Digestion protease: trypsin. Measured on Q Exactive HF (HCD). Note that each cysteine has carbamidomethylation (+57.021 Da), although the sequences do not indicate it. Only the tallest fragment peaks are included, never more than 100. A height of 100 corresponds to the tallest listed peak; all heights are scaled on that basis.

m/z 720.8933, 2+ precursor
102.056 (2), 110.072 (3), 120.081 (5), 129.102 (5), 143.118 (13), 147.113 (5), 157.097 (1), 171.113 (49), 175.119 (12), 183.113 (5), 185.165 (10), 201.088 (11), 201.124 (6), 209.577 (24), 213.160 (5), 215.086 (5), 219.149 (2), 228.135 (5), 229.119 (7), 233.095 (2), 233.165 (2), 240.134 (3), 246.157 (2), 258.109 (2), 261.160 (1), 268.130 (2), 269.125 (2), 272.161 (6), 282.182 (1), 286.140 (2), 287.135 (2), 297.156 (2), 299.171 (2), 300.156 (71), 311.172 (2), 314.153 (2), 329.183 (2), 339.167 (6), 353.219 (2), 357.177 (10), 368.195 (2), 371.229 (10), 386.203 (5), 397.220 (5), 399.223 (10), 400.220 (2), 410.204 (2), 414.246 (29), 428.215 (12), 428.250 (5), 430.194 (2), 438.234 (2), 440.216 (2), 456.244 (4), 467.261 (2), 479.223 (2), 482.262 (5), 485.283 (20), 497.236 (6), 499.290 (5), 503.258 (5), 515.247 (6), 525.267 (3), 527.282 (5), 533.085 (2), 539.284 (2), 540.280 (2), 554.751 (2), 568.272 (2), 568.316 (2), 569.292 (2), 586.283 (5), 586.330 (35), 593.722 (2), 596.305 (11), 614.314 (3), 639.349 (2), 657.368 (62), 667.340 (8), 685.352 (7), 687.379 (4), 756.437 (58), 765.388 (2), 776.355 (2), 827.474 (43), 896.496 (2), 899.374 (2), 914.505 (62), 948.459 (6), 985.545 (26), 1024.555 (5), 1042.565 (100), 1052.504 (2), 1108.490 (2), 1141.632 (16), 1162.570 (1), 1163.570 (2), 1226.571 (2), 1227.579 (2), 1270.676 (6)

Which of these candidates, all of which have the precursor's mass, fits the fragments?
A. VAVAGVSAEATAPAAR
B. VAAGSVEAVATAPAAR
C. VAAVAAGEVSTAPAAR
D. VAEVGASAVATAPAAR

Choice D (VAEVGASAVATAPAAR). Count of matched b and y ions: 8 for A, 14 for B, 7 for C and 20 for D.

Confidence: 99%
Labelled peaks: y(12) 1042.565, b(3) 300.156, y(10) 914.505, y(7) 657.368, y(8) 756.437, b(2) 171.113, y(9) 827.474, y(6) 586.330, y(4) 414.246, y(11) 985.545, y(5) 485.283, y(13) 1141.632, a(2) 143.118, y(1) 175.119, int AE 201.088, b(7)-H2O 596.305, int AEVG 357.177, a(4) 371.229, b(4) 399.223, b(8)-H2O 667.340, b(8) 685.352, int EV 229.119, int EV-CO 201.124, a(3) 272.161, y(14) 1270.676, y(4)-NH3 397.220, int VG-CO 129.102, int VGA 228.135, y(12)-H2O 1024.555, a(6) 499.290, a(5) 428.250, b(6) 527.282, b(5) 456.244, b(7) 614.314, int APA 240.134, imm E 102.056, int APAA 311.172, int EVG-H2O 268.130, int ASAV 329.183, y(10)-H2O 896.496, y(6)-H2O 568.316, b(5)-H2O 438.234, y(2) 246.157, int GASA 287.135, int EVG 286.140, int VG 157.097
Probable second peptide in the scan: MTVCNM(ox)AIEAGAR (2+), giving b(2) 233.095, y(5) 503.258, y(7) 687.379, y(9) 948.459, y(10) 1108.490